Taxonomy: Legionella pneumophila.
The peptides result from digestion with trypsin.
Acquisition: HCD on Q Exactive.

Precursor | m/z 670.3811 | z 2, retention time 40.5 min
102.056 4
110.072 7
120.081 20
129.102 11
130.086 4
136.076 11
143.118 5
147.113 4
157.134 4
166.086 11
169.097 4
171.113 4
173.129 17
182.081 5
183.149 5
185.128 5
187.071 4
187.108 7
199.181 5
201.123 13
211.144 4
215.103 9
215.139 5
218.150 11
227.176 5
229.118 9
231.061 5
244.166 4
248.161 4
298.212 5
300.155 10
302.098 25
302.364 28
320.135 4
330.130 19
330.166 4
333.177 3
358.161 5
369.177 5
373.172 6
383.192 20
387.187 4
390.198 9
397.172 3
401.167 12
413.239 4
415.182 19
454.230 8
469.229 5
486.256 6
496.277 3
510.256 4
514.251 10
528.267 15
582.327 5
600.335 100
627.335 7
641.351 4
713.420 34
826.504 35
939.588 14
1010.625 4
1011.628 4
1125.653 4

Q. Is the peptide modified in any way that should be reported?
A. No reportable modification.

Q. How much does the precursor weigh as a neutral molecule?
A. Subtract 1.00728 from the m/z and multiply the result by 2: 1338.748 Da.

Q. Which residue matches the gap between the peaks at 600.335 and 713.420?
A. Gap of 113.085 observed, consistent with residue mass 113.084 for leucine or isoleucine (L/I).

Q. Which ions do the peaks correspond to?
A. 147.113 = y1 +K, 218.150 = y2 +A, 333.177 = y3 +D, 390.198 = y4 +G, 600.335 = y6 +PL, 713.420 = y7 +I, 826.504 = y8 +L, 939.588 = y9 +L, 1010.625 = y10 +A, 1125.653 = y11 +D, 215.103 = b2 +VD, 330.130 = b3 +D, 401.167 = b4 +A, 514.251 = b5 +L, 627.335 = b6 +L, 129.102 = y1-18, 130.086 = y1-17, 201.123 = y2-17, 373.172 = y4-17, 486.256 = y5-17, 582.327 = y6-18, 187.108 = a2, 143.118 = internal LG-28, 157.134 = internal AL-28, 171.113 = internal LG, 183.149 = internal IP-28, 185.128 = internal AL, 187.071 = internal DA, 199.181 = internal LL-28, 211.144 = internal IP, 227.176 = internal LL, 231.061 = internal DD, 298.212 = internal ALL, 300.155 = internal DAL, 302.098 = internal DDA, 383.192 = internal PLGD, 413.239 = internal DALL, 415.182 = internal DDAL, 454.230 = internal PLGDA, 1011.628 = y10 isotope

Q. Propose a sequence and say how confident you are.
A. VDDALLIPLGDAK (prob. 0.99)

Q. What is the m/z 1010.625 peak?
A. Assignment for m/z 1010.625: y10, i.e. the last 10 residues (ALLIPLGDAK), charge 1+.

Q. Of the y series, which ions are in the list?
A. y1, y2, y3, y4, y6, y7, y8, y9, y10 and y11.

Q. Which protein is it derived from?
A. Protein BatD (JBK99_14040, A0AAN5Q5C9), residues 176 to 188; it is shared, with other genes numbering 4.

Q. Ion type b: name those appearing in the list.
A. b2, b3, b4, b5 and b6.